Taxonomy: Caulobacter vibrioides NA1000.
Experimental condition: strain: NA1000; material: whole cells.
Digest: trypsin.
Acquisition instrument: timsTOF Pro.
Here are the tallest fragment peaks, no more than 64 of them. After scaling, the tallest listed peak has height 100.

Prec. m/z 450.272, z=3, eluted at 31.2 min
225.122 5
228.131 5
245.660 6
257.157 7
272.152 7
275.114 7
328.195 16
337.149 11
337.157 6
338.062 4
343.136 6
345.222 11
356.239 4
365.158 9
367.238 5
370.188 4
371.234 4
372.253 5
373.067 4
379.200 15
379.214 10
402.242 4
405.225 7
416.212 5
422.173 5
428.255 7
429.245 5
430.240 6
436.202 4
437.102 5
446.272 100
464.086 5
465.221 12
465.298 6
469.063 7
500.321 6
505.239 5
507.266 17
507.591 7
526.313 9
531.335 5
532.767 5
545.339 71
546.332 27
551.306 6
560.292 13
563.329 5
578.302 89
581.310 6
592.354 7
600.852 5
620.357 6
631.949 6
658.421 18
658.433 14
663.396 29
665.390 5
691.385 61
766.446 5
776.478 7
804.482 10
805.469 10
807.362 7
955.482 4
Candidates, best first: {"IQHAGALLVTAVR": "very strong"}
PTMs: none | Molecular formula: C60H105N19O16 | Matched intensity: 56% | Bonds covered: 6 of 12 | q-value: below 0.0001 | From protein: histidine kinase (phoR, A0A0H3C6G0) | Protein positions: 124-136 | Protein's organism: Caulobacter vibrioides | Neutral mass: 1347.794 Da | Order taken from the database: I1-G5, A11-R13
Marked peaks: 345.22 y3; 446.27 y4; 545.34 y5; 658.42 y6; 507.27 b5; 578.30 b6; 691.39 b7; 257.16 y2-17; 328.20 y3-17; 428.26 y4-18; 429.25 y4-17; 225.12 b2-17; 560.29 b6-18; 663.40 a7